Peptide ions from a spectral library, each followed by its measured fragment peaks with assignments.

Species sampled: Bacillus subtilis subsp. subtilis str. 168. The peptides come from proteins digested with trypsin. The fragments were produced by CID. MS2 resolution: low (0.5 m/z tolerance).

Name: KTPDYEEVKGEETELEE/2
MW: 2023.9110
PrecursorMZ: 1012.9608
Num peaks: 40
442.4 13 b4
505.3 13
733.4 20
734.4 18 b6
762.4 24
780.3 14
787.5 16
809.6 23
818.5 19 b14++
819.6 14
825.2 19
861.2 14
863.5 14 b7
864.6 15
865.7 26
866.6 19
875.2 59 b15++
889.7 17
895.6 15
898.6 49 y15++
916.5 22
920.4 24
930.8 35
939.8 100 b16++
948.8 26
962.5 45 b8
968.7 17
994.8 42
995.6 78
1063.6 34 y9
1090.6 36 b9
1162.6 22 y10
1276.8 14 b11
1291.7 15 y11
1405.7 20 b12
1406.8 22 b12 iso1
1583.9 30 y13
1584.8 18 y13 iso1
1796.0 42 y15
1796.9 33 y15 iso1
Confidence: 99%

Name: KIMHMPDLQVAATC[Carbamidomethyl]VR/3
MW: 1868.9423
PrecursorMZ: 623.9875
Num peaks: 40
226.1 12
254.1 7
379.2 6
382.2 8
400.3 66
434.2 6 y3
450.3 8
483.6 7
492.4 5 b4-H2O
535.3 19 y4
539.1 11 b9-H2O++
539.8 5
542.1 6
548.0 52 b9++
548.9 5
550.1 9
577.3 7
583.5 14
585.7 12
588.2 6
589.0 8
597.5 100 b10++
598.3 5
606.3 46 y5
607.4 7 y5 iso1
612.4 9
614.2 24
615.2 16
641.5 8 b5
659.5 7
668.6 22 b12++
677.4 53 y6
678.4 14 y6 iso1
681.1 6 y12++
719.0 8 b13++
776.5 28 y7
777.5 8 y7 iso1
871.6 6 y15++
966.6 4 b8
1094.8 5
Confidence: 99%

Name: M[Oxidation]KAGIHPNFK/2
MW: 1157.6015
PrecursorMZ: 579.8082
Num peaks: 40
212.0 5
276.1 10 b2
294.2 4 y2
347.1 8 b3
359.2 3
408.2 3 y3
487.1 4
488.2 4 y4-NH3
492.8 4
505.2 45 y4
506.5 20
507.3 3
511.7 3
515.9 13
517.2 18 b5
518.6 4
525.4 11
531.0 8
534.5 4
538.7 10
539.3 8
548.0 100
561.6 5
562.4 11
570.2 8
571.0 51 prec-H2O++
571.9 4
590.4 13
624.4 8
642.3 18 y5
643.4 4 y5 iso1
654.3 33 b6
655.4 9 b6 iso1
755.5 4 y6
812.5 28 y7
813.5 11 y7 iso1
865.5 9 b8
883.5 33 y8
884.5 18 y8 iso1
1012.5 3 b9
Confidence: 99%